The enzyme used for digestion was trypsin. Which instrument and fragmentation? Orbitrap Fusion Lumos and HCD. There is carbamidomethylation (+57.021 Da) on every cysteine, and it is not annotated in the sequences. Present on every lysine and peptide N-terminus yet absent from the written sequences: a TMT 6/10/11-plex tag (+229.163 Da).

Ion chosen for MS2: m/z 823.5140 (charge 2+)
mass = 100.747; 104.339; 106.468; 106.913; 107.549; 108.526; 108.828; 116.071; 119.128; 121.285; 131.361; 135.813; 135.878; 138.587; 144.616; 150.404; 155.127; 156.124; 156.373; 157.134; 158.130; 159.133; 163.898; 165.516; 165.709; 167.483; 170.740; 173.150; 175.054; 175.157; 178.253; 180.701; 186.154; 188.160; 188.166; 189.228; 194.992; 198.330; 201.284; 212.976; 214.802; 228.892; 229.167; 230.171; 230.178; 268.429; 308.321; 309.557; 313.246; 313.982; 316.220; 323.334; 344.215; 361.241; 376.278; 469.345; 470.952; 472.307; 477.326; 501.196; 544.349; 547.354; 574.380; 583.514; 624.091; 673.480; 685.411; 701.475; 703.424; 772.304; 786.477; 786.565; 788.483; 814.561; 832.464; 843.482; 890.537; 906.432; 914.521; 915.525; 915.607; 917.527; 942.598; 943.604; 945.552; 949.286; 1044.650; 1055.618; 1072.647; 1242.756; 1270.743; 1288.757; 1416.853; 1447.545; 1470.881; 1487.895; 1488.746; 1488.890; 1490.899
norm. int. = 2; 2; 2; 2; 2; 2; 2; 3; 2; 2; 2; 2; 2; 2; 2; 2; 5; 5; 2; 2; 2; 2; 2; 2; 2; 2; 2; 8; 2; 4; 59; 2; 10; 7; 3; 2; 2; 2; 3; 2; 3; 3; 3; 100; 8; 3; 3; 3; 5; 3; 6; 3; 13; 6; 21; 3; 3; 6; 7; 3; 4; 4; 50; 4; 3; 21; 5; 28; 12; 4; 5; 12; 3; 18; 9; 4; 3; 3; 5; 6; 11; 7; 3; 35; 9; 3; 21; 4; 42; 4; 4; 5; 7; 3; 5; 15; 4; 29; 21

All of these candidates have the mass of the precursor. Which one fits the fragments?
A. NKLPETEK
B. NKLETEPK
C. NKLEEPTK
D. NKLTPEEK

Candidate C, NKLEEPTK. Matched b and y ions: 7 for A, 11 for B, 13 for C and 8 for D.

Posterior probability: 99%
Explained peaks: whole tag 230.17; a1 316.22; b1 344.22; y1 376.28; b4 2+ 472.31; y2 477.33; y3 574.38; a2 673.48; y4-H2O 685.41; b2 701.48; y4 703.42; a3 786.57; b3 814.56; y5 832.46; a4 915.61; b4 943.60; y6 945.55; a5 1044.65; b5-NH3 1055.62; b5 1072.65; a7 1242.76; b7 1270.74